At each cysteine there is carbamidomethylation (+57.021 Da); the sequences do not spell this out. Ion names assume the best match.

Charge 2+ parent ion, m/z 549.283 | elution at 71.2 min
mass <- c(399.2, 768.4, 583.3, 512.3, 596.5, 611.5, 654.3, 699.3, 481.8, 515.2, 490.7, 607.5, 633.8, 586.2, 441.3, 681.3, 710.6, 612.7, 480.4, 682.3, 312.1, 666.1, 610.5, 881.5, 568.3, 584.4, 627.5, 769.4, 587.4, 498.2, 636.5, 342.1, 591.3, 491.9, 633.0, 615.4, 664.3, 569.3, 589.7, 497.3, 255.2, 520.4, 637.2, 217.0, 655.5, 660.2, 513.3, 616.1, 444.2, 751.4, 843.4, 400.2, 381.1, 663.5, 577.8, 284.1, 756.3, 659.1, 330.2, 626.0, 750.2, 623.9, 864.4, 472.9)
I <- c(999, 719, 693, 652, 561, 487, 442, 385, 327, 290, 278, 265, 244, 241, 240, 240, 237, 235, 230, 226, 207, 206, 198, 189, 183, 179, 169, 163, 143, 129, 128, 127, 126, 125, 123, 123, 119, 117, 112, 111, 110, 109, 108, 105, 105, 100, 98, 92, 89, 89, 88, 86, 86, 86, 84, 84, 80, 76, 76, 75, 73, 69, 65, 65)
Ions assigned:
* 255.2 = y2 +HV
* 342.1 = y3 +S
* 399.2 = y4 +G
* 512.3 = y5 +I
* 583.3 = y6 +A
* 654.3 = y7 +A
* 768.4 = y8 +N
* 881.5 = y9 +I
* 441.3 = y9^2+
* 217.0 = b2 +DT
* 330.2 = b3 +I
* 444.2 = b4 +N
* 515.2 = b5 +A
* 586.2 = b6 +A
* 699.3 = b7 +I
* 756.3 = b8 +G
* 843.4 = b9 +S
* 381.1 = y4-18
* 751.4 = y8-17
* 864.4 = y9-17
* 312.1 = b3-18
* 497.3 = b5-18
* 498.2 = b5-17
* 568.3 = b6-18
* 681.3 = b7-18
* 400.2 = y4 isotope
* 513.3 = y5 isotope
* 584.4 = y6 isotope
* 655.5 = y7 isotope
* 769.4 = y8 isotope
ID: DTINAAIGSHV (0.99)
Mods: none | Molecular formula: C46H76N14O17 | Calculated monoisotopic mass: 1096.5513 Da | Explained intensity: 56% | Bonds covered: 8 of 10 | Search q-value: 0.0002 | Species: Schizosaccharomyces pombe | Precursor neutral mass: 1096.551 Da

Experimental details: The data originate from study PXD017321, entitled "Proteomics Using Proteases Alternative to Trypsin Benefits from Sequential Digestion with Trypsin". Organism(s): Schizosaccharomyces pombe OY26. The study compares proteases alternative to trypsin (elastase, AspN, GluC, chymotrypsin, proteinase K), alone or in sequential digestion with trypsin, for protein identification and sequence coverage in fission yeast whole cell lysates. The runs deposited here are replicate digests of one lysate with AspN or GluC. Sample details: strain: oy26; material: whole cell lysate; extract: in-gel digest with AspN. Protease: Asp-N. The peptide ions were fragmented by CID; the mass spectrometer was LTQ Orbitrap Elite. Fragment tolerance: 0.5 m/z.